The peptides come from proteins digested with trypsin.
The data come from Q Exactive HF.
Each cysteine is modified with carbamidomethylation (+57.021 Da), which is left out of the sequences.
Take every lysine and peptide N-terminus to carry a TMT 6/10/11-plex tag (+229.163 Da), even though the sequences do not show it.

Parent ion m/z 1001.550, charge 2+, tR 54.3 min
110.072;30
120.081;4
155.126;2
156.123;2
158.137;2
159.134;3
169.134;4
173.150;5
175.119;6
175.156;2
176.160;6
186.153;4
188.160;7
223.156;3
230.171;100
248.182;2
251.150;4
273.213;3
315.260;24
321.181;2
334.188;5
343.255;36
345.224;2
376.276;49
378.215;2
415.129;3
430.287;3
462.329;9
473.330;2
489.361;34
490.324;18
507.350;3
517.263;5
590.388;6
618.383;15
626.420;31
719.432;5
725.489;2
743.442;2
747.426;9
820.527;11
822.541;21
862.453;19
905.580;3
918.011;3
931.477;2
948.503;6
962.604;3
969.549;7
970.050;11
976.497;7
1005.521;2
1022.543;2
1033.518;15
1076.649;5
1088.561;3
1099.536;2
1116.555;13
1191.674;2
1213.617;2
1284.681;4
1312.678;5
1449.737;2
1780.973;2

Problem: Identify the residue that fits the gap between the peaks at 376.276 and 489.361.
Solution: They sit 113.085 apart, and that matches leucine or isoleucine (L/I) (residue mass 113.084).

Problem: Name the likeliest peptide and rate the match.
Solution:
#1 LFQEDNGM[+15.9949]PVHLK (0.99)

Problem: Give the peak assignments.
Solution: 110.07 immonium H | 120.08 immonium F | 223.16 int. HL-CO | 230.17 intact tag | 251.15 int. HL | 315.26 a1 | 334.19 int. PVH | 343.26 b1 | 376.28 y1 | 462.33 a2 | 489.36 y2 | 490.32 b2 | 590.39 a3 | 618.38 b3 | 626.42 y3 | 719.43 a4 | 725.49 y4 | 747.43 b4 | 822.54 y5 | 862.45 b5 | 905.58 y6-CH4SO | 948.50 a6 | 962.60 y7-CH4SO | 969.55 parent-CH4SO^2 | 970.05 parent-CH4SO^2 13C | 976.50 b6 | 1005.52 a7 | 1033.52 b7 | 1076.65 y8-CH4SO | 1116.56 b8-CH4SO | 1191.67 y9-CH4SO | 1312.68 b10-CH4SO | 1449.74 b11-CH4SO

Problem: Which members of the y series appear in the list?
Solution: y1, y2, y3, y4 and y5.

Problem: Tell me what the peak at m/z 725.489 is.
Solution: At m/z 725.489 the ion is y4, which denotes the last 4 residues (VHLK), charge 1+.